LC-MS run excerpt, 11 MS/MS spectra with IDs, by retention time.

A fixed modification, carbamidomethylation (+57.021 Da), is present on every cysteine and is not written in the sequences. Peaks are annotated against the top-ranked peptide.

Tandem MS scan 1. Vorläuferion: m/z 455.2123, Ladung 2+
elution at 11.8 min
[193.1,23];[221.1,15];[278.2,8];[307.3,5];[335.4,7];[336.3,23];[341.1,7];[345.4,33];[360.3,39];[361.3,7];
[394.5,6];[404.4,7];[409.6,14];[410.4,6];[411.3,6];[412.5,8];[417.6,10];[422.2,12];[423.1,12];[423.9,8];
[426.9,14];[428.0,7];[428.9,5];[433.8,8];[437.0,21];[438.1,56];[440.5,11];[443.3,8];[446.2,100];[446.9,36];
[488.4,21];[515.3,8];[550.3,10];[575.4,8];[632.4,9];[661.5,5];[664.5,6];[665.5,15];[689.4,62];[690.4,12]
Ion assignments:
* 193.1 = a2
* 221.1 = b2
* 278.2 = b3
* 307.3 = a4
* 335.4 = b4
* 345.4 = y8^2
* 360.3 = y4
* 361.3 = y4 13C
* 422.2 = b5
* 426.9 = y9^2
* 446.2 = precursor-H2O^2
* 488.4 = y5
* 550.3 = b6
* 575.4 = y6
* 632.4 = y7
* 664.5 = b8
* 689.4 = y8
* 690.4 = y8 13C
Rank 1: GYGGSQGGGR(+14.02), high, 99%
Monoisotopic mass: 908.4100 Da
Matched intensity: 57%
Order not fixed by the main ion series: G9-R10

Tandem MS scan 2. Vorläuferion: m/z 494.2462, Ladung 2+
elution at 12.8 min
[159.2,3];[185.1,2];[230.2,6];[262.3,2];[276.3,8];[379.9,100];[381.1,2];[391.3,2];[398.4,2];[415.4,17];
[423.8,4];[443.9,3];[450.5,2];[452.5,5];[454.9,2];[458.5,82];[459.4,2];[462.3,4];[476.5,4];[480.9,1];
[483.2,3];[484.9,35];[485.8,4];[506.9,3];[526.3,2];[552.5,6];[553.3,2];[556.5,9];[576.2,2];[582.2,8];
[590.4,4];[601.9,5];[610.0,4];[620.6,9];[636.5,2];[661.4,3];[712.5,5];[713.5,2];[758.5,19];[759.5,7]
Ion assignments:
* 159.2 = b2
* 230.2 = b3
* 276.3 = y2
* 379.9 = y7^2
* 391.3 = y3
* 398.4 = b5
* 415.4 = y8^2
* 443.9 = y9^2
* 462.3 = y4
* 484.9 = precursor-H2O^2
* 590.4 = y5
* 661.4 = y6
* 712.5 = b8
* 713.5 = b8 13C
* 758.5 = y7
* 759.5 = y7 13C
Rank 1: TGAPAQADSR(+14.02), high, 99%
Monoisotopic mass: 986.4781 Da
Matched intensity: 58%
Order not fixed by the main ion series: S9-R10

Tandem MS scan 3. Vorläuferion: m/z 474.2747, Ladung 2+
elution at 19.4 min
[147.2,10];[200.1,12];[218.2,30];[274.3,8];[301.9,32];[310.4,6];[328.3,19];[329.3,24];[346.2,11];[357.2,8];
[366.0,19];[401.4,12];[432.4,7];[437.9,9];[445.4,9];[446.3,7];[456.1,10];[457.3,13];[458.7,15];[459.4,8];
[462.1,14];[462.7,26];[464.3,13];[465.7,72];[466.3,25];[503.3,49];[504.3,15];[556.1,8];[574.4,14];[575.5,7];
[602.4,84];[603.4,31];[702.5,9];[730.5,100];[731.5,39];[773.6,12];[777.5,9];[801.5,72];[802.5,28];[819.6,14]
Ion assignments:
* 147.2 = y1
* 200.1 = a2 or y2-H2O
* 218.2 = y2
* 301.9 = b6^2
* 329.3 = y3-NH3
* 346.2 = y3
* 401.4 = b8^2
* 432.4 = b4
* 445.4 = y4
* 465.7 = precursor-H2O^2
* 503.3 = b5
* 504.3 = b5 13C
* 602.4 = b6
* 603.4 = b6 13C
* 730.5 = b7
* 731.5 = b7 13C
* 777.5 = y8
* 801.5 = b8
* 802.5 = b8 13C
Rank 1: R(+14.02)GGFAVQAK, high, 99%
Monoisotopic mass: 946.5348 Da
Matched intensity: 71%
Order not fixed by the main ion series: G2-F4

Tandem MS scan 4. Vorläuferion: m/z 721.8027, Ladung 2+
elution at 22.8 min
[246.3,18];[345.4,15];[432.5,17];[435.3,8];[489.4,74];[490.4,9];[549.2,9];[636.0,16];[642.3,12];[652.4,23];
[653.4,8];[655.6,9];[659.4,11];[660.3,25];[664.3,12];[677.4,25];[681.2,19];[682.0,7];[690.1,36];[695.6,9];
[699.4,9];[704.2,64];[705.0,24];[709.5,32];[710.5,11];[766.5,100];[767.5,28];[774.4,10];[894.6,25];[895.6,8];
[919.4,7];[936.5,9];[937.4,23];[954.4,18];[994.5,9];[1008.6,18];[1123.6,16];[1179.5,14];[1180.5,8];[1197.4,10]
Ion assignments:
* 246.3 = y2
* 345.4 = y3
* 432.5 = y4
* 435.3 = b4
* 489.4 = y5
* 490.4 = y5 13C
* 549.2 = b5
* 636.0 = y12^2
* 652.4 = y6
* 653.4 = y6 13C
* 655.6 = y13-H2O^2
* 659.4 = b6-H2O
* 660.3 = b6-NH3
* 664.3 = y13^2
* 677.4 = b6
* 709.5 = y7
* 710.5 = y7 13C
* 766.5 = y8
* 767.5 = y8 13C
* 774.4 = b8-NH3
* 894.6 = y9
* 895.6 = y9 13C
* 936.5 = b9-H2O
* 937.4 = b9-NH3
* 954.4 = b9
* 1008.6 = y10
* 1123.6 = y11
* 1179.5 = b12-H2O
* 1197.4 = b12
Rank 1: DGM(+15.99)DNQGGYGSVGR(+14.02), high, 99%
Monoisotopic mass: 1441.5892 Da
Matched intensity: 75%
Order not fixed by the main ion series: G13-R14

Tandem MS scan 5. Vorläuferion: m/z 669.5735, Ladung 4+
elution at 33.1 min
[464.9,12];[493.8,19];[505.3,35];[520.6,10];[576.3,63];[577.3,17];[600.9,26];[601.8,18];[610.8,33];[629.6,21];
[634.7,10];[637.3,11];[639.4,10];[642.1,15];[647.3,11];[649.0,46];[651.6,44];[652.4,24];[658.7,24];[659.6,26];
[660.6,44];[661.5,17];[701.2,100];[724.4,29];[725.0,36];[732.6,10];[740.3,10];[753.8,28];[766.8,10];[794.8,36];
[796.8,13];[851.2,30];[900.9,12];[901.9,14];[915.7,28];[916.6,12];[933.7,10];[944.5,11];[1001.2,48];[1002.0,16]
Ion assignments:
* 505.3 = y4
* 576.3 = y5
* 577.3 = y5 13C
* 610.8 = b13^2 or b20^3
* 649.0 = b22^3
* 660.6 = b14^2
* 701.2 = y22^3 or b24^3
* 794.8 = b18^2
* 851.2 = b19^2
* 915.7 = b20^2
* 1001.2 = b23^2
Rank 1: GGFAQGGHSQGHVVPGGGLEGGGVASQDR, fairly high, 90%
Monoisotopic mass: 2674.2596 Da
Matched intensity: 49%
Order not fixed by the main ion series: G1-V14, P15-G18, S26-R29

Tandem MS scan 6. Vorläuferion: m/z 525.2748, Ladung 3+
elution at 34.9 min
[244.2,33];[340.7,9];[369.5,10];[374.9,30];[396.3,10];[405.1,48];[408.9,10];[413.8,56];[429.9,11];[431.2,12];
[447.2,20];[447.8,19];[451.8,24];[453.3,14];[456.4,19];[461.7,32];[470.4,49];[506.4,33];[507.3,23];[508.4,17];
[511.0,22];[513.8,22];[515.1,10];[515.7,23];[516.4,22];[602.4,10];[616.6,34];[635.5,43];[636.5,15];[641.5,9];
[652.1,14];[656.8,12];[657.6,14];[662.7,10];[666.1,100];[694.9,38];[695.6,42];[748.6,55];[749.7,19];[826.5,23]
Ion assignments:
* 244.2 = y2
* 340.7 = b9-H2O^2
* 374.9 = y6^2
* 396.3 = b4-NH3
* 413.8 = b11^2
* 429.9 = y8-H2O^2
* 470.4 = b12^2 or b5
* 506.4 = y4
* 616.6 = b14^2
* 635.5 = y5
* 636.5 = y5 13C
* 641.5 = b8
* 666.1 = b15^2
* 694.9 = y15^2
* 748.6 = y6
* 749.7 = y6 13C
* 826.5 = b11
Rank 1: GQGR(+14.02)GGGGGGALEYVPK, high, 99%
Monoisotopic mass: 1572.8009 Da
Matched intensity: 56%
Order not fixed by the main ion series: G1-Q2, G3-G8, G9-A11, P16-K17

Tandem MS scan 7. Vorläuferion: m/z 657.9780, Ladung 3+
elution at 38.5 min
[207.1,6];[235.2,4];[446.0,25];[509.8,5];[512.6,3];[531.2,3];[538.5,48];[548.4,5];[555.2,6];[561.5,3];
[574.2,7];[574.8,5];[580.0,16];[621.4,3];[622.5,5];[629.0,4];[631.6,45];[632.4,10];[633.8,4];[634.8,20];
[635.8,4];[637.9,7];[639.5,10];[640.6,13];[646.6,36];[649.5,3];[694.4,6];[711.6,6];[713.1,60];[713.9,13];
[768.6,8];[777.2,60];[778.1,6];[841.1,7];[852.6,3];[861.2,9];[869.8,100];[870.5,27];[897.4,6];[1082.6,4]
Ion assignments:
* 207.1 = a2
* 235.2 = b2
* 446.0 = y8^2
* 509.8 = y9^2
* 531.2 = b5-NH3
* 538.5 = y10^2
* 548.4 = b5
* 580.0 = y15^3
* 631.6 = y11^2
* 634.8 = y16^3
* 713.1 = y12^2
* 768.6 = y13-NH3^2
* 777.2 = y13^2
* 841.1 = y14^2
* 861.2 = y15-NH3^2
* 869.8 = y15^2
* 897.4 = b7
* 1082.6 = b9
Rank 1: AYGQQYWGQPGNR(+14.02)GGYR, fairly high, 90% / AYGQQYWGQPGNRGGYR(+14.02), very low, 10%
The site of the modification is ambiguous.
Monoisotopic mass: 1970.9136 Da
Matched intensity: 70%
Order not fixed by the main ion series: P10-R17

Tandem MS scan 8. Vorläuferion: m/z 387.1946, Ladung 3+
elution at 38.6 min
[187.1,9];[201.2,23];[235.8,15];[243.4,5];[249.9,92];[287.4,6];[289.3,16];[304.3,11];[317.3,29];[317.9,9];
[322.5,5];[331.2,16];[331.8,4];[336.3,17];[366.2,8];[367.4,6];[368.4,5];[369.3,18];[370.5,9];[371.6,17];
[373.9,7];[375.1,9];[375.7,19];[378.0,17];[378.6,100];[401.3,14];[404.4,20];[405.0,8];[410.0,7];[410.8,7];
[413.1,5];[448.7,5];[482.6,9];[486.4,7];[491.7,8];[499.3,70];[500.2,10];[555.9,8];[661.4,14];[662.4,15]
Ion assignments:
* 201.2 = b3^2
* 249.9 = b4^2
* 304.3 = b2
* 331.2 = b5^2
* 336.3 = y2
* 401.3 = b3
* 486.4 = b7^2
* 499.3 = y3
* 500.2 = y3 13C
* 661.4 = b5
* 662.4 = y4
Rank 1: RFPPYYM(+15.99)R(+14.02), high, 99%
Monoisotopic mass: 1158.5644 Da
Matched intensity: 43%
Order not fixed by the main ion series: R1-F2

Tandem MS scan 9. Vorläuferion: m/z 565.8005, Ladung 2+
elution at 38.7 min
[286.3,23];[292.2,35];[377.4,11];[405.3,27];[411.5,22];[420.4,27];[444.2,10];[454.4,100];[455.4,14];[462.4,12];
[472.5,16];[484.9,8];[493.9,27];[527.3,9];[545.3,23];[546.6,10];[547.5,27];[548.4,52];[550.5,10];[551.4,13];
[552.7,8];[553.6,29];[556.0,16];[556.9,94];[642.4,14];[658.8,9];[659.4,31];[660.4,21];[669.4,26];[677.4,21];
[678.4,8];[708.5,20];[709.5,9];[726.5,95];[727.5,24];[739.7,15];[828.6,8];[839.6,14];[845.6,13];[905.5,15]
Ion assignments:
* 286.3 = y2
* 292.2 = b3
* 377.4 = a4
* 405.3 = b4
* 420.4 = y8^2
* 444.2 = b5-H2O
* 454.4 = y4
* 455.4 = y4 13C
* 462.4 = b5
* 493.9 = y9^2
* 545.3 = b6-H2O
* 551.4 = y5-NH3
* 556.9 = precursor-H2O^2
* 659.4 = b7-H2O
* 669.4 = y6
* 677.4 = b7
* 678.4 = b7 13C
* 708.5 = y7-H2O
* 709.5 = y7-H2O 13C
* 726.5 = y7
* 727.5 = y7 13C
* 828.6 = b9-NH3
* 839.6 = y8
* 845.6 = b9
Rank 1: SGFLGTNPAPR(+14.02), high, 99%
Monoisotopic mass: 1129.5880 Da
Matched intensity: 71%
Order not fixed by the main ion series: S1-G2, T6-N7, P8-A9, P10-R11

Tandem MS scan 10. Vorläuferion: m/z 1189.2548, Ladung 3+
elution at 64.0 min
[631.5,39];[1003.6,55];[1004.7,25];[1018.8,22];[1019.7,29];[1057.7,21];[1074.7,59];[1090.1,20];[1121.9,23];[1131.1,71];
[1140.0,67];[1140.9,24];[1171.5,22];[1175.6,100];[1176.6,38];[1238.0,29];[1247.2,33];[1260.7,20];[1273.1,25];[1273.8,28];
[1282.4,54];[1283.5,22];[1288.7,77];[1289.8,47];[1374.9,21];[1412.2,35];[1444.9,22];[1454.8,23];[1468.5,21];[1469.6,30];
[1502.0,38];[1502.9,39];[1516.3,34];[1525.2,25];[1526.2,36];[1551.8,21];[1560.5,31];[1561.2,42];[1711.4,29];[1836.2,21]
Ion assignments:
* 631.5 = y6
* 1003.6 = y10
* 1057.7 = y11-NH3
* 1074.7 = y11
* 1090.1 = b24^2
* 1140.0 = b25^2
* 1175.6 = y12
* 1176.6 = y12 13C
* 1238.0 = b27-H2O^2 or y27^2
* 1282.4 = b28^2
* 1288.7 = y13
* 1289.8 = y13 13C
* 1444.9 = y15
* 1468.5 = b32^2
* 1502.0 = y16
* 1502.9 = y16 13C
* 1525.2 = b33^2 or y32^2
* 1551.8 = b34-H2O^2 or b34-NH3^2
* 1560.5 = b34^2
* 1836.2 = y20
Rank 1: GVSVSSAR(+14.02)FVSSSSSGAYGGGYGGVLTASDGLLAGNEK, fairly high, 90%
Monoisotopic mass: 3564.7332 Da
Matched intensity: 58%
Order not fixed by the main ion series: G1-Y18, G19-Y22, S29-L32, L33-A34, G35-K38

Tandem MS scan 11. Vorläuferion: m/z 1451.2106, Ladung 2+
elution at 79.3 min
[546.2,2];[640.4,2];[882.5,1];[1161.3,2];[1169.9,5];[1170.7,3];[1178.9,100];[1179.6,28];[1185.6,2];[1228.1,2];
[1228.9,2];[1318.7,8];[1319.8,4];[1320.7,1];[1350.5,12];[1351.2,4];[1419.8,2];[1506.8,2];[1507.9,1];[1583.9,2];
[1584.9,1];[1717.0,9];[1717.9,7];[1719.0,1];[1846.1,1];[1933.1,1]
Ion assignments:
* 882.5 = b9
* 1169.9 = y22-H2O^2
* 1178.9 = y22^2
* 1185.6 = b12
* 1228.1 = y23^2
* 1318.7 = y11
* 1319.8 = y11 13C
* 1350.5 = y25^2
* 1419.8 = y12
* 1506.8 = y13
* 1507.9 = y13 13C
* 1583.9 = b16
* 1584.9 = b16 13C
* 1717.0 = y15
* 1717.9 = y15 13C
* 1933.1 = y17
Rank 1: SDPFVPPAASSEPLSTPWNELNYVGGR(+14.02), fairly high, 85% / none of these, very low, 15%
Monoisotopic mass: 2900.3981 Da
Matched intensity: 78%
Order not fixed by the main ion series: S1-D2, P3-F4, P6-A9, S11-E12, P13-L14, P17-R27

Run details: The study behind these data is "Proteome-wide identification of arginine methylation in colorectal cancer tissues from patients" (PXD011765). Derived from Homo sapiens. The study maps monomethyl-arginine and asymmetric dimethyl-arginine sites at proteome level in colorectal cancer tissue. Tissue extracts from 10 patients with stage II and III disease were pooled, digested, and methylarginine peptides were enriched with either an MMA or an ADMA motif antibody kit. Each enrichment was analysed by replicate injections. Pooled tumour tissue lysed in urea, reduced, alkylated, trypsin digested, C18 desalted; PTMScan MMA or ADMA motif antibody enrichment; nanoLC C18 120-min gradient, LTQ Orbitrap Velos top-20 data-dependent CID. Experimental condition: material: colon tumour tissue, pooled from 10 patients; clinical group: colorectal cancer stage II and III. Cleavage enzyme: trypsin. Fragmentation by CID; spectra measured on LTQ Orbitrap Velos. Expect fragment mass errors of up to 0.5 m/z.